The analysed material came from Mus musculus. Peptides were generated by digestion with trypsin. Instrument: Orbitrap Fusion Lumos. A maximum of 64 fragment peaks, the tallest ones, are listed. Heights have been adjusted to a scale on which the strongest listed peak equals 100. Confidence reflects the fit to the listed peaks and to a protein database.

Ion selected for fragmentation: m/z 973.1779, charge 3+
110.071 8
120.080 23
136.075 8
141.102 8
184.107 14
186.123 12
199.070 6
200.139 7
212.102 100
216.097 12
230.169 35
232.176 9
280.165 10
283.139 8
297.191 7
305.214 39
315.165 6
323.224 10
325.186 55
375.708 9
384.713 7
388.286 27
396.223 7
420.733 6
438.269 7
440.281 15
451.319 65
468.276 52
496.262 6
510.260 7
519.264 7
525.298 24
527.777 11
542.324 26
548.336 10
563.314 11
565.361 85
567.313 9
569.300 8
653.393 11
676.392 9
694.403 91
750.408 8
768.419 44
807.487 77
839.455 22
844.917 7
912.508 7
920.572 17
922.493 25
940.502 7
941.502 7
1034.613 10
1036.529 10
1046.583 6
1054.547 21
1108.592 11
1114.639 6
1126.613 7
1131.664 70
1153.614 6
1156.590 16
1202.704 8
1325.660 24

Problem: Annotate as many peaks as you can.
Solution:
ion	m/z
Imm-F	120.080
Imm-Y	136.075
int. PN-CO	184.107
int. PN	212.102
int. TN	216.097
int. APN	283.139
cleaved tag	305.214
int. TNV	315.165
int. PNI	325.186
b4-H2O^2	375.708
b4^2	384.713
int. APNI	396.223
int. PNIL	438.269
y1	451.319
b7-NH3^2	519.264
b7^2	527.777
y2-NH3	548.336
y2	565.361
int. PNILE	567.313
b3	653.393
y3-H2O	676.392
y3	694.403
b4-H2O	750.408
b4	768.419
y4	807.487
b5	839.455
a6	912.508
y5	920.572
b6-H2O	922.493
b6	940.502
b6 13C	941.502
y6	1034.613
b7-H2O	1036.529
b7	1054.547
y7-NH3	1114.639
y7	1131.664
b8	1153.614
y8	1202.704
b10	1325.660

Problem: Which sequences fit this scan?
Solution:
* YGK(+304.21)DATNVGDEGGFAPNILENK(+304.21) (confidence 0.99)